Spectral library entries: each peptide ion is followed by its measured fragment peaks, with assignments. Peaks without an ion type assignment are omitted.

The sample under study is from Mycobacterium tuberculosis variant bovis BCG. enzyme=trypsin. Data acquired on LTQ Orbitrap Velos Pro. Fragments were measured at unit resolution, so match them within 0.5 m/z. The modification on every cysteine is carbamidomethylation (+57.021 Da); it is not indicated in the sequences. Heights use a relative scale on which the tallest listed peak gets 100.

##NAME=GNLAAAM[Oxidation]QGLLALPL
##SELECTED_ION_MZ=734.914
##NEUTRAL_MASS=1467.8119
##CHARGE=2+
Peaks
229.11 (21.7%) <y2>
342.24 (7.7%) <y3>
427.32 (2.2%) <b5>
481.31 (2.3%) <b6-NH3>
498.27 (2.4%) <b6>
526.31 (4.0%) <y5>
628.31 (2.6%) <b7-NH3>
725.87 (9.6%) <prec-H2O++>
824.60 (4.1%) <y8>
943.55 (5.0%) <b10>
944.63 (2.9%) <b10 isotope>
971.53 (9.3%) <y9>
972.68 (1.7%) <y9 isotope>
1042.69 (5.2%) <y10>
1043.63 (1.6%) <y10 isotope>
1056.59 (6.1%) <b11>
1057.61 (2.4%) <b11 isotope>
1113.72 (5.1%) <y11>
1127.67 (17.2%) <b12>
1128.53 (6.8%) <b12 isotope>
1222.65 (4.5%) <b13-H2O>
1223.67 (6.0%) <b13-NH3>
1224.67 (3.1%) <b13-NH3 isotope>
1240.64 (100.0%) <b13>
1241.66 (44.7%) <b13 isotope>
Estimated probability: 99%

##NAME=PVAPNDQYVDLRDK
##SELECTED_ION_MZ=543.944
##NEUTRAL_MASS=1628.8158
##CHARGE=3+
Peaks
169.15 (5.2%) <a2>
197.08 (4.9%) <b2>
266.22 (2.5%) <y4++>
268.14 (4.6%) <b3>
518.93 (4.5%) <y8++>
646.37 (6.3%) <y5>
647.43 (1.8%) <y5 isotope>
682.03 (38.5%) <y11++>
717.56 (100.0%) <y12++>
722.33 (3.6%) <b7>
723.45 (1.6%) <b7 isotope>
742.55 (5.8%) <b13++>
745.53 (2.9%) <y6>
746.45 (1.5%) <y6 isotope>
767.13 (16.8%) <y13++>
885.36 (2.2%) <b8>
908.54 (2.0%) <y7>
Estimated probability: 99%